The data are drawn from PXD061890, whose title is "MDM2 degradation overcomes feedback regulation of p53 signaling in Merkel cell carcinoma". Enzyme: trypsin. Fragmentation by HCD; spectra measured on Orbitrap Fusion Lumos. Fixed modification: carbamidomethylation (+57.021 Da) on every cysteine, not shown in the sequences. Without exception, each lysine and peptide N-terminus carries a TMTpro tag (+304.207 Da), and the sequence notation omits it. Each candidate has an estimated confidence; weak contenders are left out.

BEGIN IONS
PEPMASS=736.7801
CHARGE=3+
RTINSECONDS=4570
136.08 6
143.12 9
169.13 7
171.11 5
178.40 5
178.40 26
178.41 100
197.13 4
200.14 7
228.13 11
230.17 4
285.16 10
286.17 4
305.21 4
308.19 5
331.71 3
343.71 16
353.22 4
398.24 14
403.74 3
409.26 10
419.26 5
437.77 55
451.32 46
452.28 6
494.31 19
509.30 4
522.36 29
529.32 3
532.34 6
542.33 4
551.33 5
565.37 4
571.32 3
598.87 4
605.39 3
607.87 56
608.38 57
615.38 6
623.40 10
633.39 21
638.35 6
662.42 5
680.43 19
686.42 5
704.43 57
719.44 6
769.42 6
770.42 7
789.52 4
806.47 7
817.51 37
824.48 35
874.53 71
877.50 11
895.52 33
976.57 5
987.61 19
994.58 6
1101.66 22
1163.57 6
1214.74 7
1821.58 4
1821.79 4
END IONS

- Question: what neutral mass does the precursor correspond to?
  Using (m/z − 1.00728) × 3, the mass is 2207.318 Da.

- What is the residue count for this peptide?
  The peptide is 17 residues long.

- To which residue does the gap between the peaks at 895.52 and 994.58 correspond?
  A difference of 99.06 is observed; it matches valine (V), residue mass 99.07.

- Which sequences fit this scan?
  #1 NLTALGLNLVASGGTAK, high, 99%

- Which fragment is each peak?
  143.12 -> internal LG-CO, 171.11 -> internal LG, 200.14 -> internal LN-CO, 228.13 -> internal LN, 285.16 -> internal GLN, 305.21 -> whole tag, 331.71 -> y4-H2O^2, 398.24 -> internal LGLN, 403.74 -> y6-H2O^2, 419.26 -> b1, 451.32 -> y1, 522.36 -> y2, 532.34 -> b2, 605.39 -> a3, 615.38 -> b3-H2O, 623.40 -> y3, 633.39 -> b3, 662.42 -> y4-H2O, 680.43 -> y4, 686.42 -> b4-H2O, 704.43 -> b4, 719.44 -> y5-H2O, 789.52 -> a5, 806.47 -> y6-H2O, 817.51 -> b5, 824.48 -> y6, 874.53 -> b6, 877.50 -> y7-H2O, 895.52 -> y7, 976.57 -> y8-H2O, 987.61 -> b7, 994.58 -> y8, 1101.66 -> b8, 1214.74 -> b9